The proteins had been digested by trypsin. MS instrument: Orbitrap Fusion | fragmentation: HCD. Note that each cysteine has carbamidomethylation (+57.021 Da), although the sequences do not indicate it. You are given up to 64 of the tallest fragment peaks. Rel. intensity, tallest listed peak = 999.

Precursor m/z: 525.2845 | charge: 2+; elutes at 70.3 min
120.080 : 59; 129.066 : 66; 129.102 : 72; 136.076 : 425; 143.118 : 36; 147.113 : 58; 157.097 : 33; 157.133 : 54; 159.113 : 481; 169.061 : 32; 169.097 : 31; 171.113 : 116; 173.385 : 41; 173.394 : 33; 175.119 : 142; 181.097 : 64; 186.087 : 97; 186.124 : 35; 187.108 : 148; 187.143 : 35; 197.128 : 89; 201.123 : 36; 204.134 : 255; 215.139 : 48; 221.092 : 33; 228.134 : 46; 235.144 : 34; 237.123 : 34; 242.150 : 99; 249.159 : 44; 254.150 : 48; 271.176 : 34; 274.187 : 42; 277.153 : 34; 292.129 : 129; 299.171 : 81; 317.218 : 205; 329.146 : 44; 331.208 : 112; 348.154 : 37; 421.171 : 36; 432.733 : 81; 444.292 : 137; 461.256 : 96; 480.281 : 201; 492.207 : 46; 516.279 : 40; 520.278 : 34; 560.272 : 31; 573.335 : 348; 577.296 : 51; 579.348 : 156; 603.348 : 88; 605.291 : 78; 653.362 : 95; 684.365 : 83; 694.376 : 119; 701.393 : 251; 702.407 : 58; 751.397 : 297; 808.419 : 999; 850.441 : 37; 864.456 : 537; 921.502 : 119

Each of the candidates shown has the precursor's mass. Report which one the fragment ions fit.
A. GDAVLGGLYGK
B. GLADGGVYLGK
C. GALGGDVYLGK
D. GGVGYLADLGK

GALGGDVYLGK, listed as C. b and y ions that find a matching peak: 3 for A, 8 for B, 13 for C and 3 for D.

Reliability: 99%
Ions assigned: {"147.113": "y1", "204.134": "y2", "317.218": "y3", "480.281": "y4", "579.348": "y5", "694.376": "y6", "751.397": "y7", "808.419": "y8", "921.502": "y9", "461.256": "y9^2", "129.066": "b2", "242.150": "b3", "299.171": "b4", "129.102": "y1-18", "186.124": "y2-18", "187.108": "y2-17", "271.176": "a4", "516.279": "precursor-18^2", "143.118": "int LG-28", "171.113": "int LG", "228.134": "int LGG", "249.159": "int YL-28", "277.153": "int YL", "329.146": "int GGDV", "136.076": "imm(Y)"}